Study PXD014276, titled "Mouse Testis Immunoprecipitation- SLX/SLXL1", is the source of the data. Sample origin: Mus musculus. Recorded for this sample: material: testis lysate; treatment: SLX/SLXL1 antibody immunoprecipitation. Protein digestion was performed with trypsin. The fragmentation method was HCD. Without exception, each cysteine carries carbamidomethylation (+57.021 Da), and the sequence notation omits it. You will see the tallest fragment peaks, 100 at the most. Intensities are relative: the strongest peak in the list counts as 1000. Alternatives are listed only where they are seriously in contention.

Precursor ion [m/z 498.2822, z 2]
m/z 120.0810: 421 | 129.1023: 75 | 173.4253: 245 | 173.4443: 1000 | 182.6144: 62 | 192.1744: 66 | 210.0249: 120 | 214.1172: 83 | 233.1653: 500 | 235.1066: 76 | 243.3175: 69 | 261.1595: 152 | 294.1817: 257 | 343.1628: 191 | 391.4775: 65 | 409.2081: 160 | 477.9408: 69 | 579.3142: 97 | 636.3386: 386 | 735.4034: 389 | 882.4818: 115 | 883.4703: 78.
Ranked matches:
  IFVGGIDFK, 99%
Mods: none
Precursor mass error: +1.1 ppm
Intensity explained: 58%
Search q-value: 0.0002
From protein: Protein boule-like (Boll, Q924M5)
Order taken from the database: I1-F2, G5-I6, F8-K9
Assignments:
y2 294.1817
y3 409.2081
y5 579.3142
y6 636.3386
y7 735.4034
b2 261.1595
y1-H2O 129.1023
a2 233.1653
internal VGG 214.1172
internal GGID 343.1628
Imm-F 120.0810